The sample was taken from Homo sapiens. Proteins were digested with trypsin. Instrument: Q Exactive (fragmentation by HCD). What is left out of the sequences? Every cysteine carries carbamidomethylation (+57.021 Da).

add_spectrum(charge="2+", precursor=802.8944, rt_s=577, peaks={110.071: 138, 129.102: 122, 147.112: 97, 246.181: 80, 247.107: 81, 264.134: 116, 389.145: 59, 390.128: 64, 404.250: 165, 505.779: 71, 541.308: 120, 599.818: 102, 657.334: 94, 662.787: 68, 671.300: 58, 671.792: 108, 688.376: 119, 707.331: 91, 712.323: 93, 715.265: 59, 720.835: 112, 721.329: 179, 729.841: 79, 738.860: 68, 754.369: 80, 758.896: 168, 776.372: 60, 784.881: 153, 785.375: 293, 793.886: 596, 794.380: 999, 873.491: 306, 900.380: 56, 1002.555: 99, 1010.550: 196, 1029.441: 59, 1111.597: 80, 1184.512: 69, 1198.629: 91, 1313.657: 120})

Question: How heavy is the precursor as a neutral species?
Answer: By the relation M = (m/z − 1.00728) × 2, M is 1603.774 Da.

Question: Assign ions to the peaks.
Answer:
- y1 +K, 147.11
- y2 +V, 246.18
- y4 +GT, 404.25
- y5 +H, 541.31
- y6 +F, 688.38
- y8 +GK, 873.49
- y9 +H, 1010.55
- y9++, 505.78
- y10 +T, 1111.60
- y11 +S, 1198.63
- y11++, 599.82
- y12 +D, 1313.66
- y12++, 657.33
- y13++ +Y, 738.86
- b13++, 729.84
- y1-H2O, 129.10
- b3-H2O, 389.15
- b3-NH3, 390.13
- b6-NH3, 715.27
- b8-NH3, 900.38
- b10-NH3, 1184.51
- b12-H2O++, 671.30
- b12-NH3++, 671.79
- b13-H2O++, 720.84
- b13-NH3++, 721.33
- a2, 264.13
- p-H2O++, 793.89
- p-NH3++, 794.38
- immonium H, 110.07

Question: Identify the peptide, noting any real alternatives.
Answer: {"QYDSTHGKFHGTVK": 0.99}

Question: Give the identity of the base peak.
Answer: The ion p-NH3++ gives the peak at m/z 794.380; it corresponds to the whole peptide after loss of ammonia.

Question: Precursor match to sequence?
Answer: The theoretical m/z is 802.8944, which gives an error of 0.0 ppm.

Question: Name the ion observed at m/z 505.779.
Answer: m/z 505.779, ion y9++, the last 9 residues (HGKFHGTVK), charge 2+.

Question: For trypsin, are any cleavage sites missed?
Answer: No cut occurred after K8, so the count is 1.